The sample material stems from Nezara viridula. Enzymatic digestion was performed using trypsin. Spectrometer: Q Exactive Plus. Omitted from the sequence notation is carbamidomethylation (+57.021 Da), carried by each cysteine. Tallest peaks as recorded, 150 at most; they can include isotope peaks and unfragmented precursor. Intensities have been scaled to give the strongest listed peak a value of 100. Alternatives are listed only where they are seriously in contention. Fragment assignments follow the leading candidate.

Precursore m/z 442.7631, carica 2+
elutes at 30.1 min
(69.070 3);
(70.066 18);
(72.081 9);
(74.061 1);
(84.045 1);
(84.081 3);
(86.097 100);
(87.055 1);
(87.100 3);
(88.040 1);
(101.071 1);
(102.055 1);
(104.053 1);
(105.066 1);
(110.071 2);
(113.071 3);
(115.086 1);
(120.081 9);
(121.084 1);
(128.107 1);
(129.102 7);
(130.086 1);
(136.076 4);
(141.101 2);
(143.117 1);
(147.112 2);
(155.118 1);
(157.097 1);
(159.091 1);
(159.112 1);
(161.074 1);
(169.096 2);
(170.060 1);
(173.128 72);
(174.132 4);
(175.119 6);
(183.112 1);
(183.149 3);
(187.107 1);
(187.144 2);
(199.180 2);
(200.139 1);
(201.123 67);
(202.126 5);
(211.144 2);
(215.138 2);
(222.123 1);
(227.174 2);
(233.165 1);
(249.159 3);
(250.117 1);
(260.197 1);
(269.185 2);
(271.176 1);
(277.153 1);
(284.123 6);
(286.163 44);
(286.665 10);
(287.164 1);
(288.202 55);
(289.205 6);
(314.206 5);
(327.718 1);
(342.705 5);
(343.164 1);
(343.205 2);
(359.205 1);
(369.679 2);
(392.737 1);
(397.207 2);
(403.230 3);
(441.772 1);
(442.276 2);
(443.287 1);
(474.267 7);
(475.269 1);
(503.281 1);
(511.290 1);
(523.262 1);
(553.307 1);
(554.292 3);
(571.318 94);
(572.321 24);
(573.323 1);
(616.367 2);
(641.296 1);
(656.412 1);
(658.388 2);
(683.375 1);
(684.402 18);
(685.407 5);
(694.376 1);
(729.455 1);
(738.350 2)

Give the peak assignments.
y1 +R	175.119
y2 +L	288.202
y3 +D	403.230
y4 +A	474.267
y5 +P	571.318
y5 2+	286.163
y6 +I	684.402
y6 2+	342.705
b2 +SI	201.123
b3 +I	314.206
y2-NH3	271.176
y5-H2O	553.307
y5-NH3	554.292
b2-H2O	183.112
a2	173.128
internal PA-CO	141.101
internal PA	169.096
internal IP-CO	183.149
internal II-CO	199.180
internal IP	211.144
internal II	227.174
internal PAD	284.123
internal IPAD	397.207
imm P	70.066
imm L/I	86.097
imm D	88.040
imm L/I iso1	87.100
a2 iso1	174.132
b2 iso1	202.126
y5 2+ iso1	286.665
y5 2+ iso2	287.164
y2 iso1	289.205
y6 2+ iso1	343.205
y4 iso1	475.269
y5 iso1	572.321
y5 iso2	573.323
y6 iso1	685.407

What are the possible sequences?
SIIPADLR
Confidence: almost certain, 99%
Competing matches: none in contention